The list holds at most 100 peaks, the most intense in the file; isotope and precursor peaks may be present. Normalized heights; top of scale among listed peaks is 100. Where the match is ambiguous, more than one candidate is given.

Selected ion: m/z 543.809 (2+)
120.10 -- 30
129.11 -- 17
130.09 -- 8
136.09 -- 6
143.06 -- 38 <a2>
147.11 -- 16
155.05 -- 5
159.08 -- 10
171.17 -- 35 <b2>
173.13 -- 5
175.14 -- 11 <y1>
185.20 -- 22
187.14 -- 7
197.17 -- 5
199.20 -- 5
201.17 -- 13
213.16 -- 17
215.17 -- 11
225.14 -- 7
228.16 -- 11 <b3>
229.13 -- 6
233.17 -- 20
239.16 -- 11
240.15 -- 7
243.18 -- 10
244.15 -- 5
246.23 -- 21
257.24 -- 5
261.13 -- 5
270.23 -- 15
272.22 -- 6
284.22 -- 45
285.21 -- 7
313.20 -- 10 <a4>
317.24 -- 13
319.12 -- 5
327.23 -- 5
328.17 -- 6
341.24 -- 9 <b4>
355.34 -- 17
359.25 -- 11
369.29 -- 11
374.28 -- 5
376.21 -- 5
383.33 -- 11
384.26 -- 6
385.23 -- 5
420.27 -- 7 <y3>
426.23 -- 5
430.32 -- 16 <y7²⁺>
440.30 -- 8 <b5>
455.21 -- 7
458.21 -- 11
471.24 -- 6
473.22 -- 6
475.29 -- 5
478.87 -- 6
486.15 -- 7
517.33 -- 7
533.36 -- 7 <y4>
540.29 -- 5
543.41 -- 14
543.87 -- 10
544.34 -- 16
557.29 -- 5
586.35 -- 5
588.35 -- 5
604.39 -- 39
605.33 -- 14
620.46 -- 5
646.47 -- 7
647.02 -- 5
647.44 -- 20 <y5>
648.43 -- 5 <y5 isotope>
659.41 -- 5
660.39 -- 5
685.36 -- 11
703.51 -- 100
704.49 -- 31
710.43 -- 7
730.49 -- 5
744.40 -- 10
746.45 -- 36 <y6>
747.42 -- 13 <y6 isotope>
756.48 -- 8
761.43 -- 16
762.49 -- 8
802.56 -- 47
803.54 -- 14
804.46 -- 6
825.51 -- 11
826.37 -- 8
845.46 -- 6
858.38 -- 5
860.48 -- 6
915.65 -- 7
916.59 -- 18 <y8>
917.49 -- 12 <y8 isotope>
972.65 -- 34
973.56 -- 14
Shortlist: {"GIGIVNINMR": "90%"}
PTMs: none | Molecular formula: C46H83N15O13S | Share of listed intensity explained: 20% | Cleavages seen: 7 of 9 | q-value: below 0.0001 | Source protein: Threonine synthase (Nmar_1549, A9A4Z1) | Protein's organism: Nitrosopumilus maritimus | Neutral mass: 1085.603 Da

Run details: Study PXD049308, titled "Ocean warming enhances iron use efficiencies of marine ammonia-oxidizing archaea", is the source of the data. Organism of origin: Nitrosopumilus maritimus SCM1. Recorded for this sample: strain: SCM1; material: whole cells; medium: trace metal clean medium with 1 mM ammonia. Cleavage enzyme: trypsin. Analysis was carried out on Orbitrap Fusion. The fragment scans are low resolution (about ±0.5 m/z).